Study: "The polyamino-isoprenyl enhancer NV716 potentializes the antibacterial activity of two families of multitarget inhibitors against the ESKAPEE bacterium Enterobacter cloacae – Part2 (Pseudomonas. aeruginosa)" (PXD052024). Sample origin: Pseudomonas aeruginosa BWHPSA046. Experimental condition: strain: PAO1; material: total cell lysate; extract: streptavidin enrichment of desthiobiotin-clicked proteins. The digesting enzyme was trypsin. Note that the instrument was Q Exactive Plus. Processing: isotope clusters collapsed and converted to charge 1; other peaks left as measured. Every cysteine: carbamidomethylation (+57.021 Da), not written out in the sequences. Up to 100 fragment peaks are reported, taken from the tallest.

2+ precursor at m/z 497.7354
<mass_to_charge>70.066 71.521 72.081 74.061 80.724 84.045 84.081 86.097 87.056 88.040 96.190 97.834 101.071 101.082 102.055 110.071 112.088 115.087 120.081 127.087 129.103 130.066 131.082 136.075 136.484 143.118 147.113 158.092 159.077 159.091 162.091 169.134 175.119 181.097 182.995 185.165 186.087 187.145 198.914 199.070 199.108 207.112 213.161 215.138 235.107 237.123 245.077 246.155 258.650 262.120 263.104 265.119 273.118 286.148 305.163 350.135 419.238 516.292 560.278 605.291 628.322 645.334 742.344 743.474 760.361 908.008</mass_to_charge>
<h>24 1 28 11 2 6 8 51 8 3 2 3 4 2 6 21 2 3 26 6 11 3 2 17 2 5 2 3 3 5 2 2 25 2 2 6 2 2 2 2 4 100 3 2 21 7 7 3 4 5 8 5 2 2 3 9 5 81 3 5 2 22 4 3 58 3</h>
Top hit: SFDEPPFR, 0.99
Mods: none | Chemical formula: C46H63N11O14 | Calculated monoisotopic mass: 993.4556 Da | Precursor error: +0.7 ppm | Backbone bonds with an ion: 5 of 7 | From protein: AMP nucleosidase (amn, A0A241XK26) | Observed mass: 993.456 Da | Residues whose order the peaks leave open: S1-F2, P6-F7
Peaks accounted for: y(1)+ (175.12); y(3)+ (419.24); y(4)+ (516.29); y(4)++ (258.65); y(5)+ (645.33); y(6)+ (760.36); b(2)+ (235.11); b(3)+ (350.14); y(1)-NH3+ (158.09); y(2)-NH3+ (305.16); y(6)-H2O+ (742.34); a(2)+ (207.11); int. DE (245.08); int. FD (263.10); Imm-P (70.07); Imm-E-H2O (84.05); Imm-D (88.04); Imm-E (102.06); Imm-R-NH3 (112.09); Imm-F (120.08)